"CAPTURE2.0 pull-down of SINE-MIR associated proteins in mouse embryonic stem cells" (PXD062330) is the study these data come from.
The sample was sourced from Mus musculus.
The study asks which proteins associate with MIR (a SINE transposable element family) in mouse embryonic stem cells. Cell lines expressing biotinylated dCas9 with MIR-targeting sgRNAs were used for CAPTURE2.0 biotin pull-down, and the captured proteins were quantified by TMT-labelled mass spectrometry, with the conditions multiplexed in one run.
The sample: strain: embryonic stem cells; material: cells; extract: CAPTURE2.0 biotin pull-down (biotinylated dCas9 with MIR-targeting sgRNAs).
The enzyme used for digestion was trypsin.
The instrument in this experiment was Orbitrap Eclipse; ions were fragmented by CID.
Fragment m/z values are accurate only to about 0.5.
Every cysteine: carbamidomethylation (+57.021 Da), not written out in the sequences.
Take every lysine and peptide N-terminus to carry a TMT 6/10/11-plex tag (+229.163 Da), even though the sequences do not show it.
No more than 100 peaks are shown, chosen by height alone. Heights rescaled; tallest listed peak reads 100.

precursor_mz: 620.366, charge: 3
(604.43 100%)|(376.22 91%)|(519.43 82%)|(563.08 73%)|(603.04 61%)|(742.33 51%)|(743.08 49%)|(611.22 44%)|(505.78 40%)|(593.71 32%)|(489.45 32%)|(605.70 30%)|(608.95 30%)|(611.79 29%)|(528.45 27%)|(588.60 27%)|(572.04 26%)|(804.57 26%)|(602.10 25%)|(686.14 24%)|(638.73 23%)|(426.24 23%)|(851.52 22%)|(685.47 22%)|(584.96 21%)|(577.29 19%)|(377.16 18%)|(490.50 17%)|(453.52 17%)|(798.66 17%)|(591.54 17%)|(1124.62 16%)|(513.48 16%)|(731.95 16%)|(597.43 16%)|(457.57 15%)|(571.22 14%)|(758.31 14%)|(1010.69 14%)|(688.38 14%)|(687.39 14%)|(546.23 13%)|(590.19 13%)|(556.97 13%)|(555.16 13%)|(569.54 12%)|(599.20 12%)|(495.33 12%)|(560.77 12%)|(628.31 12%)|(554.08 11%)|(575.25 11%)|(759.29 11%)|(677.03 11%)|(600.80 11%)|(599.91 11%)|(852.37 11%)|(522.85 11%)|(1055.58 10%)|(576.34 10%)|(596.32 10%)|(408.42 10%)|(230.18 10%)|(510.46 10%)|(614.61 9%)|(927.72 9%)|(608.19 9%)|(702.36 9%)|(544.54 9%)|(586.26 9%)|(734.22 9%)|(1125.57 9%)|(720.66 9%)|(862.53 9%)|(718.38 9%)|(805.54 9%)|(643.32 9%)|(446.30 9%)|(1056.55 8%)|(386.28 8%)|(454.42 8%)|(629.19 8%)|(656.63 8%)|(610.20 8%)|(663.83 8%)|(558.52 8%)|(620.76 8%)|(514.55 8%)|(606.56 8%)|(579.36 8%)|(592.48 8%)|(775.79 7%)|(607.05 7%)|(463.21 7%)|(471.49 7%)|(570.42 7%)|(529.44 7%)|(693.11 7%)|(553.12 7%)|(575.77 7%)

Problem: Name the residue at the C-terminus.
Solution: K = lysine.

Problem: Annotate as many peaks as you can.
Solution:
* 376.22 = y1
* 377.16 = y1 M+1
* 471.49 = y2-H2O
* 489.45 = y2
* 519.43 = b8-H2O^2
* 528.45 = b8^2
* 563.08 = b9-H2O^2
* 572.04 = b9^2
* 604.43 = y3
* 608.95 = y9^2
* 614.61 = precursor-H2O^3
* 628.31 = b10^2
* 643.32 = b4
* 686.14 = b11^2
* 693.11 = y11-H2O^2
* 742.33 = b12^2
* 804.57 = y5
* 805.54 = y5 M+1
* 1055.58 = b8
* 1056.55 = b8 M+1

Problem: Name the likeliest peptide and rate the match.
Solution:
1. LNSVDPTVSIDLK - 99%

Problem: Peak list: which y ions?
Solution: y1, y2, y3, y5 and y9.